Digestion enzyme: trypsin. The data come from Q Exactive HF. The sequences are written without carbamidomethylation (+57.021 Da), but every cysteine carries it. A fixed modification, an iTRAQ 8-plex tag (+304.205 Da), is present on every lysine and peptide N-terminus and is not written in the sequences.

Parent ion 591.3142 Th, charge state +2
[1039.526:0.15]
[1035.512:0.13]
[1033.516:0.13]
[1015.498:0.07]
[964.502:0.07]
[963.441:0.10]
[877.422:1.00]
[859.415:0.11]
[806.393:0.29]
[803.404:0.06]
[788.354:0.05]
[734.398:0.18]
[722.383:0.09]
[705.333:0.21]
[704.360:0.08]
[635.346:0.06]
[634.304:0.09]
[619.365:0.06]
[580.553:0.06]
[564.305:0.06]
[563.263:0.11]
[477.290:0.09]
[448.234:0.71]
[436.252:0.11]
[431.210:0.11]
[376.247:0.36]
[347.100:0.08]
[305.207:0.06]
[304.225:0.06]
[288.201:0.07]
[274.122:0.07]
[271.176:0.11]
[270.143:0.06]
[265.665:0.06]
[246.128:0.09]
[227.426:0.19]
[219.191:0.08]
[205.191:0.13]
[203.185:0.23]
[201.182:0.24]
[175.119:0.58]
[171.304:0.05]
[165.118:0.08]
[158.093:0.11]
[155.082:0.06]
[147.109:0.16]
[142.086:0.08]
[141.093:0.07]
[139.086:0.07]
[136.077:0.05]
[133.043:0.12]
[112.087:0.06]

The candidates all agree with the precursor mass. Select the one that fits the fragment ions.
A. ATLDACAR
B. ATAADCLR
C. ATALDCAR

Choice B, ATAADCLR. Looking at matched b and y ions, we get 5 for A, 11 for B and 6 for C.

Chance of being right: 99%
Ions assigned:
448.23	y3
175.12	y1
376.25	b1
806.39	y7
705.33	y6
734.40	b5
133.04	immonium C(cam)
271.18	y2-NH3
158.09	y1-NH3
431.21	y3-NH3
563.26	y4
477.29	b2
246.13	int(CL-CO)
634.30	y5
347.10	int(ADC)
288.20	y2
274.12	int(CL)
112.09	immonium R-NH3
619.37	b4